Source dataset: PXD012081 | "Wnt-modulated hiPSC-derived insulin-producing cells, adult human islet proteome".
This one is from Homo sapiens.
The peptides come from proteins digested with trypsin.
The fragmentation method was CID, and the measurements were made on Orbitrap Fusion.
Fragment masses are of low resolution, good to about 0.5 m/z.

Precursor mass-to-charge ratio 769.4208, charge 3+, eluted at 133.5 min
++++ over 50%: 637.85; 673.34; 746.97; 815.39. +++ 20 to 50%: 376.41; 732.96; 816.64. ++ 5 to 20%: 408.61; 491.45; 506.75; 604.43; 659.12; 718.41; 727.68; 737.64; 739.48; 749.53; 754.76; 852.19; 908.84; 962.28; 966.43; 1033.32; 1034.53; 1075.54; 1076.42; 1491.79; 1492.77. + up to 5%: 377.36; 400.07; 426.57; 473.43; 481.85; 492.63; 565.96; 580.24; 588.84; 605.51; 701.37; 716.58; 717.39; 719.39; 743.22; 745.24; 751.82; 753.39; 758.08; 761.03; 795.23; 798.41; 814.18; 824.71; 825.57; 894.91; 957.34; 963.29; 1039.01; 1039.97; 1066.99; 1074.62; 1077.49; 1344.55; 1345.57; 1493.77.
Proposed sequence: (+229.16)-K(+229.16)TYC(+57.02)FDAFPNIDK(+229.16), probability 99%
Molecular formula: C98[13C]12H167N20[15N]3O28S
Precursor error: +0.9 ppm
Explained intensity: 42%
Bond coverage: 7 of 12
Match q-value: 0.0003
Organism: Homo sapiens
Neutral mass: 2305.241 Da
Fragment ions:
376.41  y1
377.36  y1 isotope
408.61  y5 2+
481.85  y6 2+
491.45  y2
492.63  y2 isotope
604.43  y3
605.51  y3 isotope
673.34  b7 2+
701.37  y4-NH3
718.41  y4
719.39  y4 isotope
798.41  y5-NH3
815.39  y5
852.19  b10 2+
908.84  b11 2+
966.43  b12 2+
1033.32  y7
1491.79  b8
1492.77  b8 isotope